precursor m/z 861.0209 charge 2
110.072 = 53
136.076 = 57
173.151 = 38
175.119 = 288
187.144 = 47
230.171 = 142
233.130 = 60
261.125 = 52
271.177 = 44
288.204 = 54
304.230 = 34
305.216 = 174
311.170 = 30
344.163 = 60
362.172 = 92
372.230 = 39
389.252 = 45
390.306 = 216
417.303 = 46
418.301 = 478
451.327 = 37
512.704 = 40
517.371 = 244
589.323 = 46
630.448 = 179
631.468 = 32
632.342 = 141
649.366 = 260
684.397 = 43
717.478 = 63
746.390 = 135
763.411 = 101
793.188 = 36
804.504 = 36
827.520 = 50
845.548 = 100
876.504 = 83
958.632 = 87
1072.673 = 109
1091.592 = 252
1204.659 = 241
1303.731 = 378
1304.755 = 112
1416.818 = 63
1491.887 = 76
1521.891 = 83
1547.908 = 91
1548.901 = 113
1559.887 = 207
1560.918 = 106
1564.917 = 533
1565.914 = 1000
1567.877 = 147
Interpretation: [TMTpro]-IVISQLNPYTLR (99%)
Formula: C73[13C]7H134N18[15N]2O21; Calculated monoisotopic mass: 1720.0208 Da; Precursor error: +3.7 ppm; Share of listed intensity explained: 57%; Cleavages seen: 10 of 11; Measured neutral mass: 1720.027 Da
Interpreted peaks:
136.076  imm Y
175.119  y1
233.130  PY-CO internal
261.125  PY internal
271.177  y2-NH3
288.204  y2
305.216  cleaved tag
344.163  PYT-H2O internal
362.172  PYT internal
372.230  y3-NH3
389.252  y3
390.306  a1
418.301  b1
517.371  b2
630.448  b3
632.342  y5-NH3
649.366  y5
717.478  b4
746.390  y6-NH3
763.411  y6
827.520  b5-H2O
845.548  b5
876.504  y7
958.632  b6
1072.673  b7
1091.592  y9
1204.659  y10
1303.731  y11
1416.818  b10-NH3

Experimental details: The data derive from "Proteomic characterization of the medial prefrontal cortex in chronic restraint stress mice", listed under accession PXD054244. This sample is of Mus musculus origin. Digestion enzyme: trypsin. The mass spectrometer used for acquisition was Orbitrap Fusion Lumos.